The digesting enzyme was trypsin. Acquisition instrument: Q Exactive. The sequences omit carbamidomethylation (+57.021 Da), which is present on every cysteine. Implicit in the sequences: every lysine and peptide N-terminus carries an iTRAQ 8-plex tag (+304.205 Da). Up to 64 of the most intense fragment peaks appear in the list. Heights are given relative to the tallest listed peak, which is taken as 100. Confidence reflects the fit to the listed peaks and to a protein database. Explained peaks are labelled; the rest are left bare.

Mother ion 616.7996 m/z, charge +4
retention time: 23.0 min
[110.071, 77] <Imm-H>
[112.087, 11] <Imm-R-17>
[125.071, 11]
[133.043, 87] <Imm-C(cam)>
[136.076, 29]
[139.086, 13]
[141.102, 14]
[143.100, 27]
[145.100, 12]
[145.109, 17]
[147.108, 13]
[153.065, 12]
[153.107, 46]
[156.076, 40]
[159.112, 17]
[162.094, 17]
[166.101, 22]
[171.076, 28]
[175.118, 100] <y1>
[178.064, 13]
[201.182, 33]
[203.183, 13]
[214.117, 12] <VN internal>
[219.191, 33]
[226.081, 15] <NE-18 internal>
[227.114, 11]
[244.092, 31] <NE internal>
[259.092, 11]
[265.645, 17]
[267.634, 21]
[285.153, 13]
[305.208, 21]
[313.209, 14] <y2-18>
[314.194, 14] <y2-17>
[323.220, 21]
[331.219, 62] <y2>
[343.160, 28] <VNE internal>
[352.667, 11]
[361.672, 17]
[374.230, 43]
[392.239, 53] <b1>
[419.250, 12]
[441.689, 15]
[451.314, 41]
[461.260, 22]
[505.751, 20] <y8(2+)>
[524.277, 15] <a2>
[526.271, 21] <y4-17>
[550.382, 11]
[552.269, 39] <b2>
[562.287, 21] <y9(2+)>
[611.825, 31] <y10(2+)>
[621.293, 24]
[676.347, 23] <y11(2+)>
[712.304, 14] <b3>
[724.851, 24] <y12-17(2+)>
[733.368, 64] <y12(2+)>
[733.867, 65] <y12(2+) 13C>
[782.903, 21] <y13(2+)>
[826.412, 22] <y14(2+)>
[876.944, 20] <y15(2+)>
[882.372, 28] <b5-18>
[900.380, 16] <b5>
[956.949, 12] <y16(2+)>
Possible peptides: {"SCCTSVNEVICHGIPDRR": 0.99}
Mods: only the fixed ones; Molecular formula: C92[13C]7H166N33[15N]O33S3; Mass error: -1.3 ppm; Share of listed intensity explained: 57%; Cleavages seen: 12 of 17; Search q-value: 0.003; Residues whose order the peaks leave open: C11-D16